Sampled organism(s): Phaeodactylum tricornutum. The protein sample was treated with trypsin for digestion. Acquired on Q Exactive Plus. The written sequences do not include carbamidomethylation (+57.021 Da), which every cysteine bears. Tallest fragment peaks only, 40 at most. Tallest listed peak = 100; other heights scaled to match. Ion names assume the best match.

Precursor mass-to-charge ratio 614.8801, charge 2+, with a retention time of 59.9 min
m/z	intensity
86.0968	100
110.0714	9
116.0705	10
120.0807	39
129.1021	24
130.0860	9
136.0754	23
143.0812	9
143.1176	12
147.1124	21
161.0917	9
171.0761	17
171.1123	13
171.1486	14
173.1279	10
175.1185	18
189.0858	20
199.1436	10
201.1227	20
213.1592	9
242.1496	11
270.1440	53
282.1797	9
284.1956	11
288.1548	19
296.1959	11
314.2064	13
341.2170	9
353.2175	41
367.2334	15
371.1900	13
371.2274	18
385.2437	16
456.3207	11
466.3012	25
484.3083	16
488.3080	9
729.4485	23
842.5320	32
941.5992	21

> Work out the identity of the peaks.
  147.1124 y1
  488.3080 y4
  729.4485 y6
  842.5320 y7
  941.5992 y8
  189.0858 b2
  288.1548 b3
  129.1021 y1-18
  130.0860 y1-17
  171.0761 b2-18
  270.1440 b3-18
  161.0917 a2
  171.1486 internal VV-28
  173.1279 internal TV-28
  199.1436 internal VV
  201.1227 internal TV
  213.1592 internal VL
  242.1496 internal IQ
  371.1900 internal IQE
  86.0968 imm(L/I)

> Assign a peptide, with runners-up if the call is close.
STVVLIQELVK
Est. probability: 0.99
Not ruled out: none close

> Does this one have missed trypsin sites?
There are none.

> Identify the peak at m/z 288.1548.
m/z 288.1548 = b3; the first 3 residues (STV), charge 1+.

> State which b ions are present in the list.
b2 and b3.